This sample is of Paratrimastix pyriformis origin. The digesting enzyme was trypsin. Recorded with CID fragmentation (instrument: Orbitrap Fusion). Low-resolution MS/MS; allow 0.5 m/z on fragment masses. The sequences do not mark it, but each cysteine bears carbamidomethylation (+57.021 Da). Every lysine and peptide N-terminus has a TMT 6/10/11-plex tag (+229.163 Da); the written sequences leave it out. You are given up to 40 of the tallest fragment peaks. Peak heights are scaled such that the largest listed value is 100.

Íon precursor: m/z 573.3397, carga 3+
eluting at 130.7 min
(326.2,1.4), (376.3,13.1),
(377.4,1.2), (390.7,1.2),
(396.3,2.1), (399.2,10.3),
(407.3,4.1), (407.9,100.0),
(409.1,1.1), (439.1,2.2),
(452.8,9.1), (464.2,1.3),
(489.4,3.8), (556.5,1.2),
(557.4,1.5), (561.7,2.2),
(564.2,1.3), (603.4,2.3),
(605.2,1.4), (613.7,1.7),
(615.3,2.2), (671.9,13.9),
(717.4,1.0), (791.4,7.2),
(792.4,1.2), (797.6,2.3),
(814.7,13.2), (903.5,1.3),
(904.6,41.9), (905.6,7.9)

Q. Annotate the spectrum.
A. 376.3 y1, 377.4 y1+i, 396.3 b4(2+), 399.2 y5-17(2+) or y5-18(2+), 407.9 y5(2+), 452.8 b5(2+), 489.4 y2, 603.4 y3, 615.3 b8(2+), 791.4 b4, 792.4 b4+i, 797.6 y5-17, 814.7 y5, 904.6 b5, 905.6 b5+i

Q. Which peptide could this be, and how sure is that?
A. FVEWIPNNIK, probability 99%